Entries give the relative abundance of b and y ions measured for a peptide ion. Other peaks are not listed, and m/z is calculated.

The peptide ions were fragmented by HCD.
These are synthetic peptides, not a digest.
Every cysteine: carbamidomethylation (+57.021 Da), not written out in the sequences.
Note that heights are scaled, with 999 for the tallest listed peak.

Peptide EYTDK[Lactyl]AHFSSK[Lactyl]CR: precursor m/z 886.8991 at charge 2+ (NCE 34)
175.1190,999 "y1";
293.1132,556 "b2";
394.1609,176 "b3";
509.1878,298 "b4";
780.3410,322 "b6";
917.4000,955 "b7";
1151.5004,204 "b9"

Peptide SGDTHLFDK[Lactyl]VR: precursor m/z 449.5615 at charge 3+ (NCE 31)
137.5973,5 "y2²⁺";
145.0608,428 "b2";
175.1190,565 "y1";
249.6008,30 "b5²⁺";
274.1874,116 "y2";
306.1428,13 "b6²⁺";
368.7030,17 "y5²⁺";
379.6770,14 "b7²⁺";
474.3035,290 "y3";
493.7745,496 "y7²⁺";
498.1943,69 "b5";
537.2485,14 "b9²⁺";
544.2984,270 "y8²⁺";
586.7828,2 "b10²⁺";
589.3304,466 "y4";
601.8118,295 "y9²⁺";
611.2784,84 "b6";
630.3226,704 "y10²⁺";
736.3988,999 "y5";
758.3468,12 "b7";
849.4828,587 "y6";
986.5418,82 "y7";
1073.4899,8 "b9"

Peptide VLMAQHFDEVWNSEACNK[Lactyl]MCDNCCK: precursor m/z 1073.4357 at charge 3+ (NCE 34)
147.1128,305 "y1";
213.1598,377 "b2";
581.2170,668 "y4";
680.3549,409 "b6";
942.4502,557 "b8";
1071.4928,782 "b9";
1170.5612,999 "b10"

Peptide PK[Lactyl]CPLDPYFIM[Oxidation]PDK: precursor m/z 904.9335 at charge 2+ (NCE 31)
147.1128,273 "y1";
262.1397,125 "y2";
298.1761,999 "b2";
359.1925,480 "y3";
506.2279,207 "y4";
555.2595,47 "b4";
571.2654,98 "y9²⁺";
619.3120,76 "y5";
725.8409,54 "b11²⁺";
766.3804,70 "y6";
783.3705,11 "b6";
929.4437,12 "y7";
1026.4965,224 "y8";
1141.5234,11 "y9";
1254.6075,19 "y10";
1351.6603,62 "y11"

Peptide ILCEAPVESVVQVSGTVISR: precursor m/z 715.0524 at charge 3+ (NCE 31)
175.1190,125 "y1";
227.1754,102 "b2";
262.1510,65 "y2";
375.2350,78 "y3";
387.2061,72 "b3";
409.7402,31 "y8²⁺";
473.7694,23 "y9²⁺";
474.3035,48 "y4";
516.2487,46 "b4";
523.3036,55 "y10²⁺";
575.3511,48 "y5";
587.2858,248 "b5";
632.3726,290 "y6";
684.3385,95 "b6";
719.4046,999 "y7";
783.4069,99 "b7";
818.4730,423 "y8";
912.4495,96 "b8";
946.5316,393 "y9";
999.4816,17 "b9";
1045.6000,180 "y10";
1098.5499,30 "b10";
1197.6184,2 "b11";
1231.7004,15 "y12";
1325.6770,23 "b12";
1360.7430,3 "y13"

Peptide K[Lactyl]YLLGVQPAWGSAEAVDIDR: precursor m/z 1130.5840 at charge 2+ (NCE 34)
175.1190,215 "y1";
290.1459,33 "y2";
364.1867,500 "b2";
403.2299,291 "y3";
477.2708,596 "b3";
518.2569,99 "y4";
590.3548,57 "b4";
617.3253,41 "y5";
645.3097,14 "y12²⁺";
647.3763,36 "b5";
688.3624,123 "y6";
693.8361,11 "y13²⁺";
746.4447,52 "b6";
817.4050,50 "y7";
874.5033,18 "b7";
888.4421,43 "y8";
975.4742,62 "y9";
1032.4956,283 "y10";
1218.5750,143 "y11";
1289.6121,83 "y12";
1386.6648,999 "y13";
1514.7234,188 "y14";
1613.7919,58 "y15";
1670.8132,280 "y16";
1783.8973,73 "y17";
1896.9814,23 "y18"

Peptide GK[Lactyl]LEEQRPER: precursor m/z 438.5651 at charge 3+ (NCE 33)
175.1190,112 "y1";
201.1108,4 "y3²⁺";
258.1448,126 "b2";
279.1613,11 "y4²⁺";
304.1616,5 "y2";
343.1906,181 "y5²⁺";
371.2289,13 "b3";
401.2143,109 "y3";
407.7119,114 "y6²⁺";
472.2332,285 "y7²⁺";
505.7669,1 "b8²⁺";
528.7753,999 "y8²⁺";
557.3154,2 "y4";
570.2882,1 "b9²⁺";
628.8333,6 "y9²⁺";
685.3740,3 "y5";
814.4166,5 "y6";
943.4592,4 "y7"

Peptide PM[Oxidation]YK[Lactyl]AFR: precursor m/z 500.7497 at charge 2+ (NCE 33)
175.1190,483 "y1";
297.1739,36 "y4²⁺";
322.1874,191 "y2";
393.2245,468 "y3";
408.1588,93 "b3";
593.3406,999 "y4";
608.2748,36 "b4"

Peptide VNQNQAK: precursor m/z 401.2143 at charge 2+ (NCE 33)
147.1128,574 "y1";
214.1186,315 "b2";
218.1499,33 "y2";
346.2085,730 "y3";
460.2514,999 "y4"

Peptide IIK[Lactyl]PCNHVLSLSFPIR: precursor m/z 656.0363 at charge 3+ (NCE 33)
175.1190,138 "y1";
227.1754,158 "b2";
288.2030,24 "y2";
385.2558,198 "y3";
427.2915,188 "b3";
532.3242,94 "y4";
584.8455,41 "y10²⁺";
619.3562,230 "y5";
641.8669,38 "y11²⁺";
732.4403,163 "y6";
819.4723,513 "y7";
932.5564,999 "y8";
1031.6248,434 "y9";
1168.6837,181 "y10";
1282.7267,167 "y11"

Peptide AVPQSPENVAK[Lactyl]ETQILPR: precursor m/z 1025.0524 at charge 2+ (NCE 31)
171.1128,110 "b2";
175.1190,580 "y1";
268.1656,13 "b3";
272.1717,743 "y2";
385.2558,209 "y3";
396.2242,16 "b4";
483.2562,56 "b5";
498.3398,156 "y4";
597.3117,11 "b11²⁺";
626.3984,13 "y5";
709.3515,46 "b7";
727.4461,35 "y6";
783.9279,299 "y13²⁺";
823.3945,75 "b8";
856.4887,31 "y7";
939.9996,999 "y16²⁺";
1056.6047,74 "y8";
1127.6418,260 "y9";
1226.7103,21 "y10";
1423.7063,48 "b13";
1551.7649,44 "b14";
1566.8486,330 "y13";
1653.8806,151 "y14"

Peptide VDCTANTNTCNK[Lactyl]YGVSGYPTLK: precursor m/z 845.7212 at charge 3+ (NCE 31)
147.1128,119 "y1";
215.1026,108 "b2";
260.1969,99 "y2";
361.2445,47 "y3";
458.2973,999 "y4";
461.2556,8 "y9²⁺";
542.7873,5 "y10²⁺";
547.2181,8 "b5";
621.3607,63 "y5";
642.8453,8 "y11²⁺";
661.2610,5 "b6";
678.3821,223 "y6";
726.2981,17 "b12²⁺";
765.4141,690 "y7";
807.8298,2 "b13²⁺";
836.3405,1 "b14²⁺";
864.4825,129 "y8";
876.3516,23 "b8";
921.5040,792 "y9";
929.3907,7 "b16²⁺";
977.3993,5 "b9";
1030.4913,3 "y18²⁺";
1039.4331,2 "b18²⁺";
1084.5674,453 "y10";
1218.5439,9 "y21²⁺";
1251.4729,7 "b11";
1284.6835,65 "y11";
1398.7263,24 "y12"

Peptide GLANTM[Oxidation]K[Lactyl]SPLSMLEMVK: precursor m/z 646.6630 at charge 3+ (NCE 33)
147.1128,999 "y1";
171.1128,430 "b2";
242.1499,355 "b3";
246.1812,254 "y2";
356.1928,235 "b4";
377.2217,287 "y3";
750.3889,397 "y6"

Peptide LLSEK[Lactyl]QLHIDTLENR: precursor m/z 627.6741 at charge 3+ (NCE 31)
175.1190,606 "y1";
227.1754,351 "b2";
266.1479,16 "y4²⁺";
289.1619,235 "y2";
314.2074,84 "b3";
418.2045,289 "y3";
442.7580,12 "b7²⁺";
499.2567,142 "y8²⁺";
511.2875,37 "b8²⁺";
531.2885,80 "y4";
555.7988,86 "y9²⁺";
567.8295,133 "b9²⁺";
619.8280,65 "y10²⁺";
632.3362,272 "y5";
675.8668,40 "b11²⁺";
719.8860,129 "y11²⁺";
747.3632,294 "y6";
771.4247,26 "b6";
784.4073,74 "y12²⁺";
796.9301,30 "b13²⁺";
827.9234,999 "y13²⁺";
860.4472,424 "y7";
884.4654,271 "y14²⁺";
997.5061,288 "y8";
1021.5677,16 "b8";
1110.5902,135 "y9";
1134.6517,528 "b9";
1238.6488,84 "y10"